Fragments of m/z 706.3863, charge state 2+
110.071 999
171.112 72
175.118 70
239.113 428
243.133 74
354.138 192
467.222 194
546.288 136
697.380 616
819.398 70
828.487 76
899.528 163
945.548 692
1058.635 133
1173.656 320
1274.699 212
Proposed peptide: HTDLPISVGFGIR
Estimated probability: 90%
Modifications: none
Theoretical neutral mass: 1410.7619 Da
Error: -2.8 ppm
Bond coverage: 5 of 12
Source protein: Tryptophan synthase alpha chain (trpA, Q88RP7)
Residues: 203-215
Observed mass: 1410.758 Da
Peak annotations:
110.071  immonium H
945.548  y9
697.380  parent-H2O^2+
239.113  b2
1173.656  y11
1274.699  y12
467.222  b4
354.138  b3
1058.635  y10
171.112  int(GI)
175.118  y1

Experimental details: This sample is of Pseudomonas putida KT2440 origin. Conditions of this sample: strain: PaW85 (KT2440 isogenic); material: whole cells; genotype: rluA deletion; medium: M9 glucose + casamino acids; time: mid-log phase. The protease here was trypsin. Instrument: LTQ Orbitrap XL.